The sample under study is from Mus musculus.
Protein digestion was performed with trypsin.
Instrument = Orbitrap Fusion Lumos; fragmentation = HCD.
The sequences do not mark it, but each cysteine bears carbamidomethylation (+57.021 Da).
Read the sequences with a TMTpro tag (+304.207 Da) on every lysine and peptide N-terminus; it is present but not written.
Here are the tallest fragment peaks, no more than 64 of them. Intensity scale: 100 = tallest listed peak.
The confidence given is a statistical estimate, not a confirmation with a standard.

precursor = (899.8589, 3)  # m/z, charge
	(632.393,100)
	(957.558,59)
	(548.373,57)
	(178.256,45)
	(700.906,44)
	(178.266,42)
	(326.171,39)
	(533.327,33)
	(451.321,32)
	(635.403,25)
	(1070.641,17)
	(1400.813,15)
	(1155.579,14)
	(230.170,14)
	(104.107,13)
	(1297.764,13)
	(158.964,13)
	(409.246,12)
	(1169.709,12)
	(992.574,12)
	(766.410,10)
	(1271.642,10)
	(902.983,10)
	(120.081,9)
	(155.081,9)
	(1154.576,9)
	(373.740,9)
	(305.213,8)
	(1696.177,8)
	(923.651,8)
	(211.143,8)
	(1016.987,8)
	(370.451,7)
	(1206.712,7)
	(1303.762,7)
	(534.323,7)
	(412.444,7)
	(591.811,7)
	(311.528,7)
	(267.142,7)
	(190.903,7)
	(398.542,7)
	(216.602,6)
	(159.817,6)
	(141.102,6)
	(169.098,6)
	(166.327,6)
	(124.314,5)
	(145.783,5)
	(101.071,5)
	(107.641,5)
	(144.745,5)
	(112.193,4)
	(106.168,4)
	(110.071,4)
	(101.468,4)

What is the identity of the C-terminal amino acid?
Residue: lysine (K).

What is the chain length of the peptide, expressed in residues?
19 residues in total.

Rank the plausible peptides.
LDVPLDLVQPPTITQQSPK - 99%

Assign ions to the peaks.
b_3 = 632.393, b_6 = 957.558, y_2 = 548.373, y_10(2+) = 700.906, int(PLD) = 326.171, b_2 = 533.327, y_1 = 451.321, y_3 = 635.403, b_7 = 1070.641, y_10 = 1400.813, b_9 = 1297.764, int(PPTI) = 409.246, b_8 = 1169.709, y_6 = 992.574, tag ion = 305.213, int(PL) = 211.143, y_8 = 1206.712, y_9 = 1303.762, imm Q = 101.071

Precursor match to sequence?
m/z calculated: 899.8609. Resulting error: -2.3 ppm.

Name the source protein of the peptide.
Neuronal cell adhesion molecule (Nrcam, Q810U4), residues 30 to 48.

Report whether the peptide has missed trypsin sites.
Zero.

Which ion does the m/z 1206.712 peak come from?
The peak at m/z 1206.712 is y_8: the last 8 residues (TITQQSPK), charge 1+.